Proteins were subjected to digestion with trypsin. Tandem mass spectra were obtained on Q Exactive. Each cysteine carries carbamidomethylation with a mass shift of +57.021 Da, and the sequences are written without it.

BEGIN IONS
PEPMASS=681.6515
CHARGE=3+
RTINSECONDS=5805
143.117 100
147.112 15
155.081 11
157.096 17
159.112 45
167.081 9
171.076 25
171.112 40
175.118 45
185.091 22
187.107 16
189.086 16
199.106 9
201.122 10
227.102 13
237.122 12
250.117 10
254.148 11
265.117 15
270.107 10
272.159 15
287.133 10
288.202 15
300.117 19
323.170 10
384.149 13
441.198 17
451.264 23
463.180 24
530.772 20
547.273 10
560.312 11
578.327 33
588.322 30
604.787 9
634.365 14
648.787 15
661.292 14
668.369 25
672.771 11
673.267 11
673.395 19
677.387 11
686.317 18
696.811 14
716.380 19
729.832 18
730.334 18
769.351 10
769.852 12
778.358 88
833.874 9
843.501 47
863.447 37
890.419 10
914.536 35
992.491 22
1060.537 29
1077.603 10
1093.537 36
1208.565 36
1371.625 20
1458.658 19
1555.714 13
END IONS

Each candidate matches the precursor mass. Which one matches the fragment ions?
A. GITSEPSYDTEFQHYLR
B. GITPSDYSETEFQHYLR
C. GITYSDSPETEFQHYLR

A = GITSEPSYDTEFQHYLR. Matched b and y ion counts: 19 for A, 11 for B and 11 for C.

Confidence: 0.99
Assignments: 175.118 -> y1; 288.202 -> y2; 451.264 -> y3; 588.322 -> y4; 716.380 -> y5; 863.447 -> y6; 992.491 -> y7; 1093.537 -> y8; 547.273 -> y8²⁺; 1208.565 -> y9; 604.787 -> y9²⁺; 1371.625 -> y10; 686.317 -> y10²⁺; 1458.658 -> y11; 729.832 -> y11²⁺; 1555.714 -> y12; 778.358 -> y12²⁺; 171.112 -> b2; 272.159 -> b3; 769.351 -> y12-H2O²⁺; 769.852 -> y12-NH3²⁺; 833.874 -> y13-H2O²⁺; 254.148 -> b3-H2O; 143.117 -> a2; 157.096 -> int PS-CO; 167.081 -> int PS-H2O; 171.076 -> int TS-H2O; 185.091 -> int PS; 189.086 -> int TS; 199.106 -> int EP-CO; 227.102 -> int EP; 463.180 -> int PSYD; 730.334 -> y11²⁺ M+1